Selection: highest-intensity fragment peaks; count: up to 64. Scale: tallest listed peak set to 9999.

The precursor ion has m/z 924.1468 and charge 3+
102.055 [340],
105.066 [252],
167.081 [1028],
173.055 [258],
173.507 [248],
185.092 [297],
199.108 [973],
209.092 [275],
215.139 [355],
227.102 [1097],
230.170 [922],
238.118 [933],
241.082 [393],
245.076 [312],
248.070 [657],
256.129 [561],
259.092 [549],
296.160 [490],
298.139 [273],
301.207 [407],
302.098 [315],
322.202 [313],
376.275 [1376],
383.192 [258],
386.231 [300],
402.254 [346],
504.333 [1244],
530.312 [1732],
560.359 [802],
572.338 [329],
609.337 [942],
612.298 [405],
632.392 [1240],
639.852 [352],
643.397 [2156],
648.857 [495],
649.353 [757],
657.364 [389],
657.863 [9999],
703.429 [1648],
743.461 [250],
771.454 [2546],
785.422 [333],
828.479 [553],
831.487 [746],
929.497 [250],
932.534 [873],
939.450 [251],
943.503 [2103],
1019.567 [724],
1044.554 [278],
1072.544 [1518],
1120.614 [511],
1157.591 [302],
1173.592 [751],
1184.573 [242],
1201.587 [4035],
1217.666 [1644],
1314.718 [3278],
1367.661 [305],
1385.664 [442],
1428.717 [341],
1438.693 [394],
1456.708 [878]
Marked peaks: 376.28 (y1), 504.33 (y2), 632.39 (y3), 703.43 (y4), 831.49 (y5), 932.53 (y6), 1019.57 (y7), 1120.61 (y8), 1217.67 (y9), 609.34 (y9²⁺), 1314.72 (y10), 657.86 (y10²⁺), 785.42 (y13²⁺), 301.21 (b1), 402.25 (b2), 530.31 (b3), 643.40 (b4), 771.45 (b5), 828.48 (b6), 943.50 (b7), 1072.54 (b8), 1201.59 (b9), 1385.66 (b11), 1456.71 (b12), 648.86 (y10-H2O²⁺), 649.35 (y10-NH3²⁺), 1367.66 (b11-H2O), 1438.69 (b12-H2O), 743.46 (a5), 1044.55 (a8), 1173.59 (a9), 1428.72 (a12), 167.08 (int(PS-H2O)), 173.06 (int(GD)), 185.09 (int(PS)), 199.11 (int(PT)), 209.09 (int(EP-H2O)), 227.10 (int(EP)), 238.12 (int(PSA-H2O)), 241.08 (int(EE-H2O)), 245.08 (int(DE)), 256.13 (int(PSA)), 259.09 (int(EE)), 296.16 (int(PPT)), 302.10 (int(GDE)), 383.19 (int(PPTS)), 612.30 (int(PPTSTQ)), 102.06 (imm E), 230.17 (cleaved tag)
Best match: (tmt)-ATQLQGDEEPSAPPTSTQAQQK(tmt)
Assignment confidence: 99%
Other contenders: nothing close
Modifications: a TMT 6/10/11-plex tag on the N-terminus and a TMT 6/10/11-plex tag on K22
Mass error: -0.0 ppm
Intensity explained: 91%
Backbone bonds with an ion: 20 of 21
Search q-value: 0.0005
Protein match: Pre-mRNA-splicing factor ATP-dependent RNA helicase DHX16 (DHX16, O60231)
Residues: 368-389
Measured neutral mass: 2769.419 Da
Stretches of unproven order: P10-S11

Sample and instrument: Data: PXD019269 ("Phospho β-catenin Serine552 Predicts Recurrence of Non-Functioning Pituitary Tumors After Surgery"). The sample is from Homo sapiens. Digestion was done with trypsin. Spectra from LTQ Orbitrap, fragmentation method HCD.